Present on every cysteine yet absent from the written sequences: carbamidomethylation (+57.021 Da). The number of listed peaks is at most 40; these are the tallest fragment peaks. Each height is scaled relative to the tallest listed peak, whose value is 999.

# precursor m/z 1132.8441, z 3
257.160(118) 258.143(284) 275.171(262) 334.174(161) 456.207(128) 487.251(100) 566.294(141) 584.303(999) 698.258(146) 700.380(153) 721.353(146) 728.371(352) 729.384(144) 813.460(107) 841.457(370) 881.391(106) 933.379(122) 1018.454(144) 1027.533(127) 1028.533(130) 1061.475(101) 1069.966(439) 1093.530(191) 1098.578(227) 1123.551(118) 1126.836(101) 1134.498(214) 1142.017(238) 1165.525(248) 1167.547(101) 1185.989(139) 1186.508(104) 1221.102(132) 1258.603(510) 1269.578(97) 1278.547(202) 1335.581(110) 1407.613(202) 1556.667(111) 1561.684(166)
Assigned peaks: {"y2-H2O+": 257.160, "y2-NH3+": 258.143, "y2+": 275.171, "b3+": 334.174, "y4+": 487.251, "y5-H2O+": 566.294, "y5+": 584.303, "a7+": 700.380, "y6+": 721.353, "b7+": 728.371, "a8+": 813.460, "b8+": 841.457, "y7+": 881.391, "y8+": 1018.454, "b9+": 1027.533, "b9+ isotope": 1028.533, "y18++": 1069.966, "b10+": 1098.578, "parent-H2O+++": 1126.836, "y9+": 1165.525, "b11+": 1258.603, "y21++": 1278.547, "b27++": 1561.684}
Candidate sequences:
1) LGYVTGHIWACPPSEGDDYIFHCHPPDQK (secure, 99%)
Molecular formula: C153H214N40O45S2
Explained intensity: 70%
Backbone bonds with an ion: 13 of 28
Protein: CREB-binding protein (CREBBP, Q92793)
Taxon: Homo sapiens

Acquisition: Species of origin: Homo sapiens. Recorded for this sample: strain: LoVo. enzyme=trypsin. Fragmentation | HCD.